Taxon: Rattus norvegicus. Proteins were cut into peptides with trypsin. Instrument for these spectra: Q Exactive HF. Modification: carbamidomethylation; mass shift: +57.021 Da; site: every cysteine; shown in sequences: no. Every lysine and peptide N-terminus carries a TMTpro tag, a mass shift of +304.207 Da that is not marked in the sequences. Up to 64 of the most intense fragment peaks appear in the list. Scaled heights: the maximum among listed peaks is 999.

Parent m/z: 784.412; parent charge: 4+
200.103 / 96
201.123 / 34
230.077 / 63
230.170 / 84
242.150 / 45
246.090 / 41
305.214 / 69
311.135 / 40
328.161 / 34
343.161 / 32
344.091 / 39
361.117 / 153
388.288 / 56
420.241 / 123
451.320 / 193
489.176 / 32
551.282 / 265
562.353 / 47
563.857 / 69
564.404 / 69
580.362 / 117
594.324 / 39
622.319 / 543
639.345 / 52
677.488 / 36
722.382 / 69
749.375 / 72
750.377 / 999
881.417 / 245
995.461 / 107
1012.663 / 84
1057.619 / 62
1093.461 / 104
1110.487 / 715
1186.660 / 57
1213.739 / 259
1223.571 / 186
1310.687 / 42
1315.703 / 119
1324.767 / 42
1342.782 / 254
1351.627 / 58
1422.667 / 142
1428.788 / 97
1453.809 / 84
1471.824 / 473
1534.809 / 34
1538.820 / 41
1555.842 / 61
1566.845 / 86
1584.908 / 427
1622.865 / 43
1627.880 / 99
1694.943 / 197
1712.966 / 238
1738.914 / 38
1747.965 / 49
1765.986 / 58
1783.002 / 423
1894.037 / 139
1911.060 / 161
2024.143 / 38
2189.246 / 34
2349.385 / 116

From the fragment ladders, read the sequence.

At charge 4+, a precursor m/z of 784.412 gives a neutral mass of 3133.619 Da.

y ladder, read from the C-terminal end, beginning with water plus a proton (19.018):
y1 451.320: +432.302 = K(+304.21)
y2 580.362: +129.042 = E
y3 1012.663: +432.301 = K(+304.21)
y5 1213.739: +201.076 = a mass that would fit N + S
y6 1342.782: +129.043 = E
y7 1471.824: +129.042 = E
y8 1584.908: +113.084 = L/I
y9 1712.966: +128.058 = Q
Spacing between the final y ion and MH+: 1421.66 = a gap of unknown composition

Stepping through the b ions from the N-terminus, beginning from a proton (1.007):
b1 420.241: +419.234 = D with the terminal +304.21
b2 551.282: +131.041 = M
b3 622.319: +71.037 = A
b4 750.377: +128.058 = Q
b5 881.417: +131.040 = M
b6 995.461: +114.044 = N
b7 1110.487: +115.026 = D
b8 1223.571: +113.084 = L/I
b9 1351.627: +128.056 = Q
b10 1422.667: +71.040 = A

These steps get as far as DMAQMNDLQAQLEE<201.076>KEK, leaving the gaps open. I and L are not distinguished.

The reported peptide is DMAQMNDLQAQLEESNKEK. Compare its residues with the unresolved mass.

201.076 = SN (calculated 201.075)
Total: 3133.621 Da calculated, 3133.619 Da from the precursor.

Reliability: firm
Identified fragments:
200.103  internal AQ
230.077  internal ND
242.150  internal LQ
246.090  internal MN
305.214  cleaved tag
328.161  internal QAQ
343.161  internal NDL
361.117  internal MND
420.241  b1
451.320  y1
489.176  internal QMND
551.282  b2
562.353  y2-H2O
563.857  y4 2+
580.362  y2
594.324  a3
622.319  b3
722.382  a4
750.377  b4
881.417  b5
995.461  b6
1012.663  y3
1093.461  b7-NH3
1110.487  b7
1213.739  y5
1223.571  b8
1324.767  y6-H2O
1342.782  y6
1351.627  b9
1422.667  b10
1453.809  y7-H2O
1471.824  y7
1584.908  y8
1694.943  y9-H2O
1712.966  y9
1765.986  y10-H2O
1894.037  y11-H2O